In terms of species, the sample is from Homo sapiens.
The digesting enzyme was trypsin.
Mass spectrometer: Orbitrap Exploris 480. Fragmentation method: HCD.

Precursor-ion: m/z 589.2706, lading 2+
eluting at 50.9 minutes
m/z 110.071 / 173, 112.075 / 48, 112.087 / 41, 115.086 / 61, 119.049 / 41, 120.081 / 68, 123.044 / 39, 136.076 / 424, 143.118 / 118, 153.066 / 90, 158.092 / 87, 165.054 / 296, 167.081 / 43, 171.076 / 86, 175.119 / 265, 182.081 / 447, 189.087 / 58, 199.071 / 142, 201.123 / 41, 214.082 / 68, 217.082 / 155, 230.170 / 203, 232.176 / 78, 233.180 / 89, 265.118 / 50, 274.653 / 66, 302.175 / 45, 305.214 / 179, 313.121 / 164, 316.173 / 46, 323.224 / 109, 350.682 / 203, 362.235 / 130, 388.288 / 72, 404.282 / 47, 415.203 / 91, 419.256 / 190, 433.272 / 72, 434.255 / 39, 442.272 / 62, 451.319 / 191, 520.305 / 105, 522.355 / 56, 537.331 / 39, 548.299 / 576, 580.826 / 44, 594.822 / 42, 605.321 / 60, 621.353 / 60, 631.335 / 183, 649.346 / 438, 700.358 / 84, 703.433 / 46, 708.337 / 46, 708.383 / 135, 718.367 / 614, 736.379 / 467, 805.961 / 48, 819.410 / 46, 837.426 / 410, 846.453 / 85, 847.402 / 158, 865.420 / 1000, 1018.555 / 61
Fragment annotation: 182.081 (y_1) | 313.121 (y_2) | 362.235 (b_1) | 419.256 (b_2) | 548.299 (b_3) | 649.346 (b_4) | 736.379 (b_5) | 865.420 (b_6) | 631.335 (b_4-H2O) | 718.367 (b_5-H2O) | 847.402 (b_6-H2O) | 520.305 (a_3) | 621.353 (a_4) | 708.383 (a_5) | 837.426 (a_6) | 171.076 (int TS-H2O) | 189.087 (int TS) | 199.071 (int SE-H2O) | 217.082 (int SE) | 136.076 (imm. Y) | 305.214 (intact tag)
Peptide: (tmtpro)-GGETSEMY - 99%
PTMs: a TMTpro tag on the N-terminus | Elemental formula: C43[13C]7H77N9[15N]2O19S | Calculated monoisotopic mass: 1176.5293 Da | Cleavages seen: 7 of 7 | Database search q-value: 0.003 | Protein: Fibrinogen beta chain (FGB, P02675) | Residues: 248-255 | Observed mass: 1176.527 Da | Order not shown by the fragments: none